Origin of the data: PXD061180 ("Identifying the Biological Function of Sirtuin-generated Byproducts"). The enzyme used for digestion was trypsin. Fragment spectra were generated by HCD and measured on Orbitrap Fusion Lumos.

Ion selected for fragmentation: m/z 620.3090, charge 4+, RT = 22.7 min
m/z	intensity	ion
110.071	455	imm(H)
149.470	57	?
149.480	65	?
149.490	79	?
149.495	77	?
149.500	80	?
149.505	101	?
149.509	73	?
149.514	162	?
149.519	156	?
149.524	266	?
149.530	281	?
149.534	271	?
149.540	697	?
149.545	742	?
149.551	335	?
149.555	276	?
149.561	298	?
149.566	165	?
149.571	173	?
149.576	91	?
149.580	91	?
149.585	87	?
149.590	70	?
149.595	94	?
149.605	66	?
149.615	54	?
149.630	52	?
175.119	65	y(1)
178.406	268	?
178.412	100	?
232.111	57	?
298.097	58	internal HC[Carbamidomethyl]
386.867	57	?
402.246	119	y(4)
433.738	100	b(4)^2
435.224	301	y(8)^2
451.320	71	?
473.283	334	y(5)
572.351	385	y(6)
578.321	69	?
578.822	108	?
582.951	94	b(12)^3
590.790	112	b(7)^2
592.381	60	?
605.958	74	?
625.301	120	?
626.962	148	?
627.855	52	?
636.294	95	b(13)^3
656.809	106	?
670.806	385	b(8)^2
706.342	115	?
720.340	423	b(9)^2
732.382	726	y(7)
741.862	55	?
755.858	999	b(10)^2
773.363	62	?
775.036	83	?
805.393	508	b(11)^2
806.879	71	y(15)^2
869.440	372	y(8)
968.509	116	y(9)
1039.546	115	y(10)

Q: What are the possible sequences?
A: {"[TMTpro]-FREEPGC[Carbamidomethyl]C[Carbamidomethyl]VAVHC[Carbamidomethyl]VAGLGR": "99%"}

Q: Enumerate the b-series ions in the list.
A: b4, b7, b8, b9, b10, b11, b12 and b13.

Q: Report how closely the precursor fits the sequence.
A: The calculated value is m/z 620.3085, and the resulting error is +0.7 ppm.